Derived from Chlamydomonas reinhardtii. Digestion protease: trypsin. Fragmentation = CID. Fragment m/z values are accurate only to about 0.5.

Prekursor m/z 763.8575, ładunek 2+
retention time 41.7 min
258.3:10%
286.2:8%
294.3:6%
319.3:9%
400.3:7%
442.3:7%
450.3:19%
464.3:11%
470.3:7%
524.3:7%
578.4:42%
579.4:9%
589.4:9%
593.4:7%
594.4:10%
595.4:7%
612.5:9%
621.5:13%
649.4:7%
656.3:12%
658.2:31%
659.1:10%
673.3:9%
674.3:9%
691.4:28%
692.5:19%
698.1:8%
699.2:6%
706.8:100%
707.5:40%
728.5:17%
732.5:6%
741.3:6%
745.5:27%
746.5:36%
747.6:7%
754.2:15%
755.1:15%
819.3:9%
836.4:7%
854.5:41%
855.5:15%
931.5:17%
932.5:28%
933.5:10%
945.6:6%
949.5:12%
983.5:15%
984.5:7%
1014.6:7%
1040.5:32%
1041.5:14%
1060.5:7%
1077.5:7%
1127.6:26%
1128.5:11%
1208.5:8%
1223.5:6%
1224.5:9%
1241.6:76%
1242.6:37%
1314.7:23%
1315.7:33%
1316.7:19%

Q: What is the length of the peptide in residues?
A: 13 residues in total.

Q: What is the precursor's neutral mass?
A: Using (m/z − 1.00728) × 2, the mass is 1525.700 Da.

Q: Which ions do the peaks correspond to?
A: y3 +SGR (319.3) | y4 +M (450.3) | y5 +Q (578.4) | y6 +I (691.4) | y7 +Y (854.5) | y8 +E (983.5) | y9 +G (1040.5) | y10 +S (1127.6) | y11 +N (1241.6) | y11^2+ (621.5) | b2 +WV (286.2) | b3 +N (400.3) | b6 +SGE (673.3) | b8 +YI (949.5) | b9 +Q (1077.5) | b10 +M (1208.5) | y6-NH3 (674.3) | y11-H2O (1223.5) | y11-NH3 (1224.5) | y11-H2O^2+ (612.5) | b4-NH3 (470.3) | b6-NH3 (656.3) | b7-NH3 (819.3) | b8-H2O (931.5) | b8-NH3 (932.5) | b9-NH3 (1060.5) | a2 (258.3) | y5 iso1 (579.4) | y7 iso1 (855.5) | b8-NH3 iso1 (933.5) | y8 iso1 (984.5) | y9 iso1 (1041.5) | y10 iso1 (1128.5) | y11 iso1 (1242.6)

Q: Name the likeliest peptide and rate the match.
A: WVNSGEYIQMSGR
Assignment confidence: 0.99

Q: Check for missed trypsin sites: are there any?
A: Count: 0.

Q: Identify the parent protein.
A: Uncharacterized protein (CHLRE_06g289950v5, A0A2K3DQ74), residues 534 to 546.

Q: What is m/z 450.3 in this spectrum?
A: mz=450.3; ion=y4; description=the last 4 residues (MSGR), charge 1+

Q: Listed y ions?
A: y3, y4, y5, y6, y7, y8, y9, y10 and y11.